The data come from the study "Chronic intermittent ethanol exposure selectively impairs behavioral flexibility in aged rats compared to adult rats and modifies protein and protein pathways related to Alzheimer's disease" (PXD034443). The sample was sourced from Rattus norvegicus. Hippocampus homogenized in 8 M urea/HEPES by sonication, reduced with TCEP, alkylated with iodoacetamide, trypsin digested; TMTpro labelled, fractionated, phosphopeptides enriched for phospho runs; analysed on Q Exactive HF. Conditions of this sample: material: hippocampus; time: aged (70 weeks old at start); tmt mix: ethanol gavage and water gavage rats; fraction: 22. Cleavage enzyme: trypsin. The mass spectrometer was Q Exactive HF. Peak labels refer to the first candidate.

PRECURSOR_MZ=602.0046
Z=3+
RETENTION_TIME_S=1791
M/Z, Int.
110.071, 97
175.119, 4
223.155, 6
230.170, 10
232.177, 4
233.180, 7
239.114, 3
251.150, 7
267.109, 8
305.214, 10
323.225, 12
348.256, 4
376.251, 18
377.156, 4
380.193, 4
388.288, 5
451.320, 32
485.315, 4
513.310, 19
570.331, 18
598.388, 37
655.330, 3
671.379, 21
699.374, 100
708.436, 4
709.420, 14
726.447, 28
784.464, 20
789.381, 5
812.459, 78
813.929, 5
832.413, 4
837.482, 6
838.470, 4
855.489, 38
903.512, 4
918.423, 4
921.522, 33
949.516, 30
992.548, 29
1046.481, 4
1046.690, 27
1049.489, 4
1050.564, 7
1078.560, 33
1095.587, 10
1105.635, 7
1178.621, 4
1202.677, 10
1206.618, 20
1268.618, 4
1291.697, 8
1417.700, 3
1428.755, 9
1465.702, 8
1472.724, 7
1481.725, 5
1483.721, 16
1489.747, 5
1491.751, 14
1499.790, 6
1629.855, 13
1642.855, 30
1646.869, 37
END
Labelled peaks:
y1 +K[TMTpro] 451.320
y2 +F 598.388
y3 +Q 726.447
y4 +E 855.489
y5 +H 992.548
y6 +L 1105.635
y8 +GE 1291.697
y9 +H 1428.755
b1 +[TMTpro]-A 376.251
b2 +H 513.310
b3 +G 570.331
b4 +E 699.374
b5 +L 812.459
b6 +H 949.516
b7 +E 1078.560
b8 +Q 1206.618
y3-H2O 708.436
y3-NH3 709.420
y4-H2O 837.482
y4-NH3 838.470
a1 348.256
a2 485.315
a4 671.379
a5 784.464
a6 921.522
a7 1050.564
a8 1178.621
internal-LH-CO 223.155
internal-HE-CO 239.114
internal-LH 251.150
internal-HE 267.109
internal-ELH 380.193
imm. H 110.071
intact tag 305.214
First choice: [TMTpro]-AHGELHEQFK[TMTpro]
Probability correct: 0.99
Modifications: a TMTpro tag on the N-terminus and a TMTpro tag on K10
Error: -0.3 ppm
Cleavages seen: 9 of 9
Source protein: Dedicator of cytokinesis 7 (Dock7, A0A8I6ACL2)
Position in protein: 1944-1953
Neutral mass: 1802.992 Da
Order not shown by the fragments: none